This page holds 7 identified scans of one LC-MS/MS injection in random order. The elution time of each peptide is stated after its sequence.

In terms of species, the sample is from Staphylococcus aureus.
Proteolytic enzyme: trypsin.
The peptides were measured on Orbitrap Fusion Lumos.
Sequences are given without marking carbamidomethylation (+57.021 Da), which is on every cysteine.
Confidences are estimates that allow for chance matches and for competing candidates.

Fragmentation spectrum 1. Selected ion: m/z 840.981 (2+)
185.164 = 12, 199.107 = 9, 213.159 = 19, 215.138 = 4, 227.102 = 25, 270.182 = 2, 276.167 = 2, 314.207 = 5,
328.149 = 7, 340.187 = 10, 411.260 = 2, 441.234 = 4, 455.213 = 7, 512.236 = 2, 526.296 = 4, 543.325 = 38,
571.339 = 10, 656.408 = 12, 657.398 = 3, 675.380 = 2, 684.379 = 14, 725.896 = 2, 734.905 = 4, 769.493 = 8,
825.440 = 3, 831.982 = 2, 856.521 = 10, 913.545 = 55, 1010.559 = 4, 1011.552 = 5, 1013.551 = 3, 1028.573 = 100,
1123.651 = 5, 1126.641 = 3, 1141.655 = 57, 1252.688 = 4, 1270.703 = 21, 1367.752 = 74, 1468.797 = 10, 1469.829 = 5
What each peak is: 185.164 a2+; 199.107 int(TP); 213.159 b2+; 215.138 int(IT); 227.102 int(PE); 276.167 y2+; 314.207 b3+; 328.149 int(TPE); 340.187 int(PEL); 411.260 b4+; 441.234 int(ITPE); 455.213 int(PELN[Deamidated]); 512.236 int(PELN[Deamidated]G); 526.296 y5-NH3+; 543.325 y5+; 656.408 y6+; 675.380 y13-H2O++; 684.379 y13++; 725.896 y14-H2O++; 734.905 y14++; 769.493 y7+; 825.440 b8+; 831.982 precursor-H2O++; 856.521 y8+; 913.545 y9+; 1010.559 y10-H2O+; 1011.552 y10-NH3+; 1028.573 y10+; 1123.651 y11-H2O+; 1141.655 y11+; 1252.688 y12-H2O+; 1270.703 y12+; 1367.752 y13+; 1468.797 y14+
ID: VITPELN[Deamidated]GSILPGITR (prob. 99%)
Elution time: 112.2 minutes

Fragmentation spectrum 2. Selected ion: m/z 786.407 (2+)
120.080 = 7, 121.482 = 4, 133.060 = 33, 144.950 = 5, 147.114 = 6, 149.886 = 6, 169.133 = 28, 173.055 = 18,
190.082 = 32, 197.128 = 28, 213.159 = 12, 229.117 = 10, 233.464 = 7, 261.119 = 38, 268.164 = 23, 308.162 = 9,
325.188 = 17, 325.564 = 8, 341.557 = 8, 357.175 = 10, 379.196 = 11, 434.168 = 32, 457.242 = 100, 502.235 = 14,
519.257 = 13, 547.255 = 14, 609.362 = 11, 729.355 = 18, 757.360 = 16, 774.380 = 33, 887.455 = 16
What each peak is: 120.080 F immonium; 133.060 y1+; 169.133 int(PV-CO); 173.055 y2-NH3+; 190.082 y2+; 197.128 int(PV); 213.159 int(VI); 229.117 int(DI); 261.119 y3+; 268.164 int(PVA); 325.188 int(PVAG); 357.175 int(DIAG); 434.168 b4+; 457.242 y5+; 519.257 a5+; 547.255 b5+; 757.360 b8-NH3+; 774.380 b8+; 887.455 b9+
ID: FGNDIAGVIVEPVAGN (prob. 99%)
Elution time: 117.2 minutes

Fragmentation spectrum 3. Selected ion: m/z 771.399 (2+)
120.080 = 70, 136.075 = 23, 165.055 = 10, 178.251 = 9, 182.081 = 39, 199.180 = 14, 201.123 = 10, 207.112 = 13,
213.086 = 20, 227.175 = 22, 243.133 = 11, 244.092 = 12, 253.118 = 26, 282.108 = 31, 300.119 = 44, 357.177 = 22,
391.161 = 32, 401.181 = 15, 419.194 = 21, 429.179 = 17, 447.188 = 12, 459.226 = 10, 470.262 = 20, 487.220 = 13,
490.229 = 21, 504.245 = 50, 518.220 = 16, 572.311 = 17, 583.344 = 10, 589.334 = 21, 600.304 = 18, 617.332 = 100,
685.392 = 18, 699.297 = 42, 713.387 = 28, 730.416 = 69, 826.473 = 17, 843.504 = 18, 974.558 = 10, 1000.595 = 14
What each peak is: 120.080 F immonium; 136.075 Y immonium; 182.081 y1+; 199.180 a2+; 213.086 int(PD); 227.175 b2+; 243.133 int(EI); 244.092 int(NE); 253.118 y2+; 282.108 int(PDS-H2O); 300.119 int(PDS); 357.177 int(NEI); 391.161 int(FNE); 447.188 int(PDSF); 470.262 int(NEII); 487.220 y4+; 504.245 int(IFNE); 589.334 a5+; 600.304 b5-NH3+; 617.332 b5+; 699.297 y6+; 713.387 b6-NH3+; 730.416 b6+; 826.473 b7-NH3+; 843.504 b7+
ID: IIFNEIIPDSFAY (prob. 99%)
Elution time: 132.0 minutes

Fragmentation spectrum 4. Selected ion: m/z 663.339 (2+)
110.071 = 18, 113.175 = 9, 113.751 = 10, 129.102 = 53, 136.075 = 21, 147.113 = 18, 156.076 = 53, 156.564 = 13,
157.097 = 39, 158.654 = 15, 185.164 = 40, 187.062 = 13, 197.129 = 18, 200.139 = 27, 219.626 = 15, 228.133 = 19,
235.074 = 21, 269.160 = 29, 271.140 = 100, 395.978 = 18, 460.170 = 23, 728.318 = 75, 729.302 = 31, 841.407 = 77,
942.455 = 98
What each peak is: 110.071 H immonium; 129.102 a2+; 156.076 y1+; 157.097 b2+; 200.139 int(NL-CO); 228.133 int(NL); 269.160 y2+; 271.140 b3+; 728.318 y6+; 841.407 y7+; 942.455 y8+
ID: GVNLTINTDEIH (prob. 99%)
Elution time: 52.8 minutes

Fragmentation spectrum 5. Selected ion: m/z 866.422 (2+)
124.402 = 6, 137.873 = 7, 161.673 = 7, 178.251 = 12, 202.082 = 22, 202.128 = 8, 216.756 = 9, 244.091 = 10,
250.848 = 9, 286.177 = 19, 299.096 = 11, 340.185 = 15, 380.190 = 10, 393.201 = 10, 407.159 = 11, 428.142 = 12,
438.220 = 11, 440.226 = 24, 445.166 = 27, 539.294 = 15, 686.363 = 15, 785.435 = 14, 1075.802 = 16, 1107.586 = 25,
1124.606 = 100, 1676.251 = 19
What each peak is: 202.082 b2+; 244.091 int(NE); 299.096 b3-NH3+; 340.185 int(PEI); 407.159 int(NEY); 428.142 b4-NH3+; 440.226 y4+; 445.166 b4+; 539.294 y5+; 686.363 y6+; 785.435 y7+; 1107.586 y10-NH3+; 1124.606 y10+
ID: NSNEYPEIVFVGNHL (prob. 99%)
Elution time: 98.9 minutes

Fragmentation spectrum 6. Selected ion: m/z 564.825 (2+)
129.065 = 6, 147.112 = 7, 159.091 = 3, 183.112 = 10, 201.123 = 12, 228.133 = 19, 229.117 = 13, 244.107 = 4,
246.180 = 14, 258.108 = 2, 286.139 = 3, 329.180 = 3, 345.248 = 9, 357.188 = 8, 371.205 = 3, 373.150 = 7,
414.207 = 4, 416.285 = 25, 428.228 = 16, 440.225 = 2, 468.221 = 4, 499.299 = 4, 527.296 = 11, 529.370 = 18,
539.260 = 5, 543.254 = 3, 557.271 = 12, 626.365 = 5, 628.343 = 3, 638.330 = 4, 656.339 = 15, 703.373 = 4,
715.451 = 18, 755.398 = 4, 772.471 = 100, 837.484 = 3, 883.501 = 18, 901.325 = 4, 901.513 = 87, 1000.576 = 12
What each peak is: 129.065 b2+; 147.112 y1+; 159.091 W immonium; 201.123 int(VE-CO); 228.133 b3+; 229.117 int(VE); 244.107 int(GW); 246.180 y2+; 286.139 int(VEG); 345.248 y3+; 357.188 int(GWI); 371.205 int(WIA); 373.150 int(EGW); 416.285 y4+; 428.228 int(GWIA); 529.370 y5+; 715.451 y6+; 772.471 y7+; 883.501 y8-H2O+; 901.513 y8+; 1000.576 y9+
ID: GAVEGWIAVVK (prob. 99%)
Elution time: 72.7 minutes

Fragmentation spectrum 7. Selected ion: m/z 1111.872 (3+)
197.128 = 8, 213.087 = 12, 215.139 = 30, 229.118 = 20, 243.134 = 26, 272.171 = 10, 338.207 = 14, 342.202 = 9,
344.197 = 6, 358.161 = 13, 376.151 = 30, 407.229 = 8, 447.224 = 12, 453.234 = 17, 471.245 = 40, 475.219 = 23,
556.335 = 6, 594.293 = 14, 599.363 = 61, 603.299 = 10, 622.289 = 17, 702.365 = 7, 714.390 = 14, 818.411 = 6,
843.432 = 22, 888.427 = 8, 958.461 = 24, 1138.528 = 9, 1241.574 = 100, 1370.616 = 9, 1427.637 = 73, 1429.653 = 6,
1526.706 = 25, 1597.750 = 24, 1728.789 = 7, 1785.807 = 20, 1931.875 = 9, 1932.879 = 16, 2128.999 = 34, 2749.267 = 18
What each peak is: 197.128 int(PV); 213.087 int(PD); 215.139 a2+; 229.118 int(LD); 243.134 b2+; 272.171 y2+; 338.207 b3-H2O+; 342.202 int(ILD); 344.197 int(VFP); 376.151 int(PDY); 453.234 b4-H2O+; 471.245 b4+; 475.219 int(PDYV); 599.363 y6+; 603.299 int(PVFGMA); 622.289 int(PDYVF); 714.390 y7+; 843.432 y8+; 958.461 y9+; 1138.528 y22++; 1241.574 y12+; 1370.616 y13+; 1427.637 y14+; 1526.706 y15+; 1597.750 y16+; 1728.789 y17+; 1785.807 y18+; 1932.879 y19+; 2128.999 y21+
ID: EILDLPDYVFPVFGMAVGEPADDEN[Deamidated]GAAKPR (prob. 99%)
Elution time: 133.1 minutes